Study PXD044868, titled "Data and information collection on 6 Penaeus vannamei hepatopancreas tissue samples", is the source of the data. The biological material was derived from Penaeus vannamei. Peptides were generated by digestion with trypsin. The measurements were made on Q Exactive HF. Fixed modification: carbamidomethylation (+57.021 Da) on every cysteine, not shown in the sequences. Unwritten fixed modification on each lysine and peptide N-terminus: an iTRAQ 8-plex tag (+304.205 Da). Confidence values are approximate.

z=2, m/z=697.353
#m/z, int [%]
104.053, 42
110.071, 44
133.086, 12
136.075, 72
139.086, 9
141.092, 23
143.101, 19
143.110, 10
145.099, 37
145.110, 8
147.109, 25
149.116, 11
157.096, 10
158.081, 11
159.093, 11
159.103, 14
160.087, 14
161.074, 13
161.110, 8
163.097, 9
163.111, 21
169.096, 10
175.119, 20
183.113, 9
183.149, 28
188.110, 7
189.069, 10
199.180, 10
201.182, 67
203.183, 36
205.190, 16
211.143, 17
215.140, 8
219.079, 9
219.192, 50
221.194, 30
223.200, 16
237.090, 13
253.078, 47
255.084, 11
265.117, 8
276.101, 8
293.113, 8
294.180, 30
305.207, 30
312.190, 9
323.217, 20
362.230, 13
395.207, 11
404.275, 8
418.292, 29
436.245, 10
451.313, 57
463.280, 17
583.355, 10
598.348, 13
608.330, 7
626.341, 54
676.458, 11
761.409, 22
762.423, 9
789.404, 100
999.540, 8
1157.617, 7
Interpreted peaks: 237.090 [y2+], 362.230 [b1+], 463.280 [b2+], 626.341 [b3+], 789.404 [b4+], 999.540 [b6+], 1157.617 [b8+], 219.079 [y2-H2O+], 276.101 [y3-H2O+], 608.330 [b3-H2O+], 598.348 [a3+], 761.409 [a4+], 294.180 [int PLT-H2O], 312.190 [int PLT], 104.053 [imm M], 136.075 [imm Y]
Ranked matches:
- GTYYPLTGMS (prob. 99%)
Chemical formula: C56[13C]7H96N13[15N]O19S | Cleavages seen: 6 of 9 | Precursor neutral mass: 1392.691 Da | Cleavage: one end was not made by the enzyme | Order not fixed by the main ion series: P5-L6, T7-G8, M9-S10